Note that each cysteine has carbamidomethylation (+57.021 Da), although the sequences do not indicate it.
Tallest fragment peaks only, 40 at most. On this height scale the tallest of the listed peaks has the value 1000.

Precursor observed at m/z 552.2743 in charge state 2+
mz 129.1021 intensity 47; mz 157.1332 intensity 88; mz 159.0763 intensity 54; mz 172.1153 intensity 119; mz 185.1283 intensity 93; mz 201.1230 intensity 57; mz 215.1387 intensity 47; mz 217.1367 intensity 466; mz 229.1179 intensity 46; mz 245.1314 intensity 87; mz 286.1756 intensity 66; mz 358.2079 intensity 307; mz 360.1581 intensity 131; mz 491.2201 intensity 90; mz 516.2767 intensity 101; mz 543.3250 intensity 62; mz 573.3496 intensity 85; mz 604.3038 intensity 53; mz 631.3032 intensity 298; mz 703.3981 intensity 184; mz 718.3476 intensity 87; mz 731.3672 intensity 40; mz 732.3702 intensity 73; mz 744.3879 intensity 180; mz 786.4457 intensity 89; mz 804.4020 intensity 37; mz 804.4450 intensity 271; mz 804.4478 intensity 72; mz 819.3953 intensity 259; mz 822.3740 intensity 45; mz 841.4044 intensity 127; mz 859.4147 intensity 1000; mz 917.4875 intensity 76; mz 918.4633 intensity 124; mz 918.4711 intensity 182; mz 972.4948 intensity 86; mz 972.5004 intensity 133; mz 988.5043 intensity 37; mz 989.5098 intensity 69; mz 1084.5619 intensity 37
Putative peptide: MLDLDGTPNK (confidence 50%); MIDLDGTPNK (confidence 50%)
I/L variants: identical fragment masses.
Observed mass: 1102.534 Da
Ion assignments, assuming the first: y1-18 = 129.1021, internal-GT = 159.0763, internal-LD-28 = 201.1230, a2 = 217.1367, internal-LD = 229.1179, b2 = 245.1314, y3 = 358.2079, b3 = 360.1581, y5 = 516.2767, y6 = 631.3032, y7 = 744.3879, y8-18 = 841.4044, y8 = 859.4147, y9 = 972.5004

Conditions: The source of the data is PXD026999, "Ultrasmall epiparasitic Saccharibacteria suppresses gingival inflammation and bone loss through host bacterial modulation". The sample originates from Schaalia odontolytica. The study asks how association with the ultrasmall epibiont Saccharibacteria (TM7) changes its host bacterium Schaalia odontolytica XH001 and its ability to induce periodontal inflammation. Cell wall proteomes of XH001 cultures with and without the TM7 epibiont (5 biological replicates each) were compared by nanoLC-MS/MS. Conditions of this sample: material: cell wall; medium: brain heart infusion (BHI) broth; time: 24 h growth; extract: mutanolysin-released cell wall proteins. Digestion: trypsin. MS used: Orbitrap Fusion.